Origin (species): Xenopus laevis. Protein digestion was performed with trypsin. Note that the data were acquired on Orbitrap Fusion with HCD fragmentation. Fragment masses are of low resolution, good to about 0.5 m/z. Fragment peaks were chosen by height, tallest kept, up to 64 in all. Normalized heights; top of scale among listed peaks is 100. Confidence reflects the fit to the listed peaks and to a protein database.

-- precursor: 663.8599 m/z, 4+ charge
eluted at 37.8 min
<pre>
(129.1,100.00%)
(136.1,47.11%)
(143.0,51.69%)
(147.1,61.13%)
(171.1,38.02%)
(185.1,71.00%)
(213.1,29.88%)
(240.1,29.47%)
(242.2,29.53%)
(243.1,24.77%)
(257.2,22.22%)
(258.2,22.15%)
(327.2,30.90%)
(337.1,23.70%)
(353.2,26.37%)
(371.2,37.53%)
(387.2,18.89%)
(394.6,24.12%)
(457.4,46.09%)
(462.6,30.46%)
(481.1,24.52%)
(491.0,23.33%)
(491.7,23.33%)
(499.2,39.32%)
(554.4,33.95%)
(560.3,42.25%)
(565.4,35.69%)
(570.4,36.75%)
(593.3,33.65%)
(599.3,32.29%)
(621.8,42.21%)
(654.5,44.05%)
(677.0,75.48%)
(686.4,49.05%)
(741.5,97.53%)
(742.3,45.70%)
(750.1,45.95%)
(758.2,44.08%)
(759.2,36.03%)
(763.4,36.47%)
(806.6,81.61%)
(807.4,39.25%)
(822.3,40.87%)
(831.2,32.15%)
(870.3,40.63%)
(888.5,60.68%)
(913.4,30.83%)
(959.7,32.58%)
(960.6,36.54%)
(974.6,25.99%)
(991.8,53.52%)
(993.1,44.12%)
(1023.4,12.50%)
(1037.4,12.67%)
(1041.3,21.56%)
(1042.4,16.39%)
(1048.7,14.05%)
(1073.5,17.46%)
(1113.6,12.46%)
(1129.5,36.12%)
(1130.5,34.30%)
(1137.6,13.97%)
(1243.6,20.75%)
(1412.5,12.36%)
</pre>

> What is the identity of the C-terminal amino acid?
Lysine (K)

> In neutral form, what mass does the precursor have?
M = (m/z − 1.00728) × 4 = 2651.410 Da.

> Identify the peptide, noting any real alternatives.
KELQATNQQLQQLGNSINQVNRK
Estimated probability: 99%
Also possible: none found

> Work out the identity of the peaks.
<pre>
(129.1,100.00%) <y1-H2O>
(136.1,47.11%) <?>
(143.0,51.69%) <?>
(147.1,61.13%) <y1>
(171.1,38.02%) <?>
(185.1,71.00%) <?>
(213.1,29.88%) <?>
(240.1,29.47%) <b2-H2O>
(242.2,29.53%) <?>
(243.1,24.77%) <?>
(257.2,22.22%) <?>
(258.2,22.15%) <?>
(327.2,30.90%) <?>
(337.1,23.70%) <?>
(353.2,26.37%) <b3-H2O>
(371.2,37.53%) <b3>
(387.2,18.89%) <?>
(394.6,24.12%) <?>
(457.4,46.09%) <b8++>
(462.6,30.46%) <?>
(481.1,24.52%) <b4-H2O>
(491.0,23.33%) <?>
(491.7,23.33%) <?>
(499.2,39.32%) <b4>
(554.4,33.95%) <?>
(560.3,42.25%) <?>
(565.4,35.69%) <y10++>
(570.4,36.75%) <b5>
(593.3,33.65%) <?>
(599.3,32.29%) <?>
(621.8,42.21%) <y11++>
(654.5,44.05%) <?>
(677.0,75.48%) <?>
(686.4,49.05%) <?>
(741.5,97.53%) <?>
(742.3,45.70%) <?>
(750.1,45.95%) <y13++>
(758.2,44.08%) <y6>
(759.2,36.03%) <?>
(763.4,36.47%) <?>
(806.6,81.61%) <y14++>
(807.4,39.25%) <?>
(822.3,40.87%) <?>
(831.2,32.15%) <?>
(870.3,40.63%) <y15++>
(888.5,60.68%) <?>
(913.4,30.83%) <b8>
(959.7,32.58%) <?>
(960.6,36.54%) <?>
(974.6,25.99%) <?>
(991.8,53.52%) <y17++>
(993.1,44.12%) <?>
(1023.4,12.50%) <b9-H2O>
(1037.4,12.67%) <?>
(1041.3,21.56%) <b9>
(1042.4,16.39%) <b9 isotope>
(1048.7,14.05%) <?>
(1073.5,17.46%) <?>
(1113.6,12.46%) <?>
(1129.5,36.12%) <y10>
(1130.5,34.30%) <?>
(1137.6,13.97%) <b10-NH3>
(1243.6,20.75%) <?>
(1412.5,12.36%) <?>
</pre>

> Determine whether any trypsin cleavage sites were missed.
The sequence shows 2: after K1 and R22.

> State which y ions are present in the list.
y1, y6, y10, y11, y13, y14, y15 and y17.